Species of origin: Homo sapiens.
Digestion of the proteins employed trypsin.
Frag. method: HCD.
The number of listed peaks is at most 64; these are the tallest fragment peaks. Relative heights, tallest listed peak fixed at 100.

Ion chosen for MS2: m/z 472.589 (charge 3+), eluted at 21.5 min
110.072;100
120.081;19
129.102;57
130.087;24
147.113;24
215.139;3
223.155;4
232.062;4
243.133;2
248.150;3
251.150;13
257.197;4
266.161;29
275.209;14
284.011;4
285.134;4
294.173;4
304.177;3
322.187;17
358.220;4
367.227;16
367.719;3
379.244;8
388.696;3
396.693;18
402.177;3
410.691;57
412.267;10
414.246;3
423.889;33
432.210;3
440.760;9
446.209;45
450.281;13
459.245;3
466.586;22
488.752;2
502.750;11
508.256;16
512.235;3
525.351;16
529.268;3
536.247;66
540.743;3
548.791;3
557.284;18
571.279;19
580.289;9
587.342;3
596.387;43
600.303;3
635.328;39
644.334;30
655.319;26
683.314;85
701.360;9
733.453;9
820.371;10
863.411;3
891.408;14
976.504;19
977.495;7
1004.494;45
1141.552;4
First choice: RYSEFHALHKK
How sure: secure, 99%
Other possibilities: n/a
Modifications: none
Chemical formula: C65H98N20O16
Theoretical neutral mass: 1414.7470 Da
Intensity explained: 82%
Bond coverage: 7 of 10
Protein: Sorting nexin-24 (SNX24, Q9Y343)
Protein positions: 38-48
Protein's organism: Homo sapiens
Measured neutral mass: 1414.745 Da
Order not shown by the fragments: R1-E4
Fragment assignments:
110.072;100 <H immonium>
120.081;19 <F immonium>
129.102;57 <y1-H2O>
130.087;24 <y1-NH3>
147.113;24 <y1>
215.139;3 <unknown>
223.155;4 <int LH-CO>
232.062;4 <unknown>
243.133;2 <unknown>
248.150;3 <unknown>
251.150;13 <int LH>
257.197;4 <y2-H2O>
266.161;29 <int HK>
275.209;14 <y2>
284.011;4 <unknown>
285.134;4 <int FH>
294.173;4 <unknown>
304.177;3 <unknown>
322.187;17 <int HAL>
358.220;4 <unknown>
367.227;16 <y6++>
367.719;3 <unknown>
379.244;8 <int LHK>
388.696;3 <unknown>
396.693;18 <unknown>
402.177;3 <b6-NH3++>
410.691;57 <b6++>
412.267;10 <y3>
414.246;3 <unknown>
423.889;33 <unknown>
432.210;3 <unknown>
440.760;9 <y7++>
446.209;45 <b7++>
450.281;13 <int ALHK>
459.245;3 <int HALH>
466.586;22 <precursor-H2O+++>
488.752;2 <unknown>
502.750;11 <b8++>
508.256;16 <unknown>
512.235;3 <unknown>
525.351;16 <y4>
529.268;3 <unknown>
536.247;66 <b4>
540.743;3 <unknown>
548.791;3 <unknown>
557.284;18 <unknown>
571.279;19 <b9++>
580.289;9 <unknown>
587.342;3 <unknown>
596.387;43 <y5>
600.303;3 <unknown>
635.328;39 <b10++>
644.334;30 <unknown>
655.319;26 <a5>
683.314;85 <b5>
701.360;9 <unknown>
733.453;9 <y6>
820.371;10 <b6>
863.411;3 <a7>
891.408;14 <b7>
976.504;19 <a8>
977.495;7 <unknown>
1004.494;45 <b8>
1141.552;4 <b9>